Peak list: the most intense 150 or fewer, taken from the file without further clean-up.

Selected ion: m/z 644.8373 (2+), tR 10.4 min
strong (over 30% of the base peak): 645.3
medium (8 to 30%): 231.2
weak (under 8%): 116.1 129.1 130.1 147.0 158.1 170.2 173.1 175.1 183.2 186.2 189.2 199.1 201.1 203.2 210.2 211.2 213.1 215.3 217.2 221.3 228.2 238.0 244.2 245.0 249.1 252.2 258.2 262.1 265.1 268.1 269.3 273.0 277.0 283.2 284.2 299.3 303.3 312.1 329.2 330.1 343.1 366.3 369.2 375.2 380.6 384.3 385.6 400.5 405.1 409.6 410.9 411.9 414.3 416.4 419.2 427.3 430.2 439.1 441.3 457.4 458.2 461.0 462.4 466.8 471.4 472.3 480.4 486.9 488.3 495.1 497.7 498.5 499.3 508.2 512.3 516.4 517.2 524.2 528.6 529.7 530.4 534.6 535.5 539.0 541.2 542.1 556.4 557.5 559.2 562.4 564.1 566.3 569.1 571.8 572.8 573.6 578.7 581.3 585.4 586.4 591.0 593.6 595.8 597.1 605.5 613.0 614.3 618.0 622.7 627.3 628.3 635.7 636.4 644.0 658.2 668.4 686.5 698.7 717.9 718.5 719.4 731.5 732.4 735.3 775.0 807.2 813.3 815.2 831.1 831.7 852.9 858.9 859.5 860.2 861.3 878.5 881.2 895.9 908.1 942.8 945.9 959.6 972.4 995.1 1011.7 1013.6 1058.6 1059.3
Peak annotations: 147.0 -> y1, 203.2 -> a2, 213.1 -> b2-H2O, 231.2 -> b2, 244.2 -> y2, 330.1 -> b3, 441.3 -> b4-NH3, 458.2 -> b4, 471.4 -> y4, 528.6 -> y5, 585.4 -> y6, 586.4 -> y6 iso1, 732.4 -> y7, 831.7 -> y8, 959.6 -> y9, 1058.6 -> y10
Suggested sequence: TEVQVM[Oxidation]GGARPK
Assignment confidence: 99%
PTMs: oxidation on M6
Molecular formula: C53H93N17O18S
Monoisotopic mass: 1287.6605 Da
Precursor error: -0.4 ppm
Cleavages seen: 9 of 11
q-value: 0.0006
Species: Homo sapiens

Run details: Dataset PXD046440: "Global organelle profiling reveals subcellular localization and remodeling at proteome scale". The study's record names Homo sapiens and Human coronavirus OC43. Sample conditions: strain: HEK293; material: cells. The digest was prepared with trypsin. Measured on Orbitrap Fusion Lumos (HCD). MS2 resolution: low (0.5 m/z tolerance).